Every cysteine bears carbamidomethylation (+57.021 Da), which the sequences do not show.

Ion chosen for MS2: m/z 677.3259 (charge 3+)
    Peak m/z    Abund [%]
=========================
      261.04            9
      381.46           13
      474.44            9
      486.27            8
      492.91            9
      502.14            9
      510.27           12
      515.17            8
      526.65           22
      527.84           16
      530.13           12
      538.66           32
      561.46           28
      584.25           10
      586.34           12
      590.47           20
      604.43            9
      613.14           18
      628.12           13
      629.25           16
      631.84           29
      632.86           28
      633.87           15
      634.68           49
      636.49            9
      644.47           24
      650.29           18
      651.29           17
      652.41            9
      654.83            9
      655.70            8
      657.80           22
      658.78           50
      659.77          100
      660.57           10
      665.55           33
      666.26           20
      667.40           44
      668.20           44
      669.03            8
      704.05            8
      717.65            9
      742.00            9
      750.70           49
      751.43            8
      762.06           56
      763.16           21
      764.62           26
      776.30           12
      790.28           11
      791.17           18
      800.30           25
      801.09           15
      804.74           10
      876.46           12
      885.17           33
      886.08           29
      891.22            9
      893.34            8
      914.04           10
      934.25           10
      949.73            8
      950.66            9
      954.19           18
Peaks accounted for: y4 (502.14); y5 (665.55); y6 (762.06); y7 (891.22); y9^2+ (538.66); y11^2+ (631.84); y13^2+ (750.70); y14^2+ (800.30); y16^2+ (885.17); b2 (261.04); b5 (530.13); b6 (667.40); b12^2+ (634.68); y6 iso1 (763.16)
First choice: MEGLVHTAN(+0.98)GKEPYETPR (probable)
Modifications: deamidation on N9; Molecular formula: C87H136N24O30S; Precursor error: -0.8 ppm; Intensity explained: 33%; Bond coverage: 10 of 17; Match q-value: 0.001; From protein: NADH:flavin oxidoreductase/NADH oxidase N-terminal domain-containing protein (KP509_34G043100, A0A8T2QKV0); Organism: Ceratopteris richardii; Stretches of unproven order: M1-E2, G3-L4, A8-N9, G10-K11, E15-R18

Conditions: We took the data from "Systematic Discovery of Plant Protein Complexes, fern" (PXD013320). Species sampled: Ceratopteris richardii. Experimental condition: run type: fraction series; material: frond extract; extract: native extract, size exclusion chromatography. Cleavage enzyme: trypsin. Spectra from Orbitrap Fusion. Fragment masses are of low resolution, good to about 0.5 m/z.